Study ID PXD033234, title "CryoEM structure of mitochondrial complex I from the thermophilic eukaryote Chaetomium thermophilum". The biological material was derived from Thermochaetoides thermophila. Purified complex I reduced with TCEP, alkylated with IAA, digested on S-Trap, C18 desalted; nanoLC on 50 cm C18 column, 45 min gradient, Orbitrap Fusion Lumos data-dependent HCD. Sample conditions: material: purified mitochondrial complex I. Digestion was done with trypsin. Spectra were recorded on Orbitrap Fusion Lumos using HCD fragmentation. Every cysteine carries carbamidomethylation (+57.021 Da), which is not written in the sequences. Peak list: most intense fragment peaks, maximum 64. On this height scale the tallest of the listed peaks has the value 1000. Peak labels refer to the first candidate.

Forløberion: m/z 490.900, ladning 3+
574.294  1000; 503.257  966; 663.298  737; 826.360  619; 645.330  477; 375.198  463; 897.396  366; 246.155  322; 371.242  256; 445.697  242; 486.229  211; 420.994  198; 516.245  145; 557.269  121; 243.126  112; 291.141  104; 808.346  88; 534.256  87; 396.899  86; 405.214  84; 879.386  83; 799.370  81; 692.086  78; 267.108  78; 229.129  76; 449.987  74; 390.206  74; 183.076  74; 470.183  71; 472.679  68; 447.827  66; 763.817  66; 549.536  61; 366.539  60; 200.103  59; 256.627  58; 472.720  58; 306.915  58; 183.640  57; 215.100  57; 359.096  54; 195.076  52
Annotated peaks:
y5	574.294
y4	503.257
b5	663.298
b6	826.360
y6	645.330
y3	375.198
b7	897.396
y2	246.155
y4-NH3	486.229
b4-H2O	516.245
y5-NH3	557.269
y4-H2O(2+)	243.126
b6-H2O	808.346
b4	534.256
b3	405.214
b7-H2O	879.386
y2-NH3	229.129
int(AQ)	200.103
Best hit: KFEEEYAAQEAR - confident
Mods: none | Elemental formula: C64H95N17O23 | Theoretical neutral mass: 1469.6787 Da | Matched intensity: 74% | Bonds covered: 8 of 11 | Species: Chaetomium thermophilum | Precursor neutral mass: 1469.678 Da | Residues whose order the peaks leave open: K1-E3, A11-R12